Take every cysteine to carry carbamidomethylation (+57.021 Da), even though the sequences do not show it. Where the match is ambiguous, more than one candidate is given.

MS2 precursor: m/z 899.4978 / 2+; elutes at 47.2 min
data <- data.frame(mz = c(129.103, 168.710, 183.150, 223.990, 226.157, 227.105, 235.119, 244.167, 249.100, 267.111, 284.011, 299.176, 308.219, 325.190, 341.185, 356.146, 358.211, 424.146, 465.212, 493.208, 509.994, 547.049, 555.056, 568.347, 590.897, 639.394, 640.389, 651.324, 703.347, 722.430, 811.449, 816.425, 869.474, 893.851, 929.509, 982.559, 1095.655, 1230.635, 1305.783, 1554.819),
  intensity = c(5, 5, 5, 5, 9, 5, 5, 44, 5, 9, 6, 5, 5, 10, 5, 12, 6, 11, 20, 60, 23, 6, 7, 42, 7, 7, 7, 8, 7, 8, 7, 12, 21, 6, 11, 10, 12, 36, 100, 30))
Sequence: PEEHPILLTEAPLNPK
Certainty: confident, 99%
Modifications: none | Calculated monoisotopic mass: 1796.9672 Da | Precursor error: +7.7 ppm | Intensity explained: 80% | Cleavages seen: 10 of 15 | Stretches of unproven order: P1-E2, P5-I6, T9-E10, P12-L13, P15-K16
Labelled peaks:
ion	m/z
y1-H2O	129.103
y2-H2O	226.157
b2	227.105
int HP	235.119
y2	244.167
int EH-H2O	249.100
int EH	267.111
int PLN	325.190
y3-NH3	341.185
b3	356.146
y3	358.211
a4	465.212
b4	493.208
y5	568.347
y6	639.394
b6	703.347
b7	816.425
y8	869.474
b8	929.509
y9	982.559
y10	1095.655
b11	1230.635
y12	1305.783
b14	1554.819

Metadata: The sample originates from Homo sapiens. Fragmentation by HCD.